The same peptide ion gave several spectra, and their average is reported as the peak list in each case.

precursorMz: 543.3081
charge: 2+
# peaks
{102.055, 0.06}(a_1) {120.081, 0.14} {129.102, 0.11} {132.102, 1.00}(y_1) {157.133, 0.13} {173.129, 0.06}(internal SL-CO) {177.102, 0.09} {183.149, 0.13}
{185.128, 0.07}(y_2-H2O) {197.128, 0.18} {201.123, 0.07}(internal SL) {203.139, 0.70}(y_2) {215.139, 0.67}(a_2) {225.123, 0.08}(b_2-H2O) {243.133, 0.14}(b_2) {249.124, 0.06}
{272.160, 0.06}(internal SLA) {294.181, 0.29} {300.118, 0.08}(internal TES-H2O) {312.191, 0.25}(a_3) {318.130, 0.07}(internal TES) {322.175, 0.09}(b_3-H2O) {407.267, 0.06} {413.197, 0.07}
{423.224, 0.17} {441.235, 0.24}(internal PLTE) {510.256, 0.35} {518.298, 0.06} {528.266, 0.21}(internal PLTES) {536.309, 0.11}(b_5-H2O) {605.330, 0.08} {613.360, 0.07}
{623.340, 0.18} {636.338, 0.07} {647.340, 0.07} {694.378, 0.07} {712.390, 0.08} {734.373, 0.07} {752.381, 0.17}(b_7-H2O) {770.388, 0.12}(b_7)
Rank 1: ELPLTESLAL
Confidence: fairly confident
Alternatives: none found
Formula: C49H84N10O17 | Theoretical neutral mass: 1084.6016 Da | Matched intensity: 63% | Bond coverage: 4 of 9 | Residues whose order the peaks leave open: E1-L2, P3-S7

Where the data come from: Source organism: Escherichia coli. The method of fragmentation was HCD.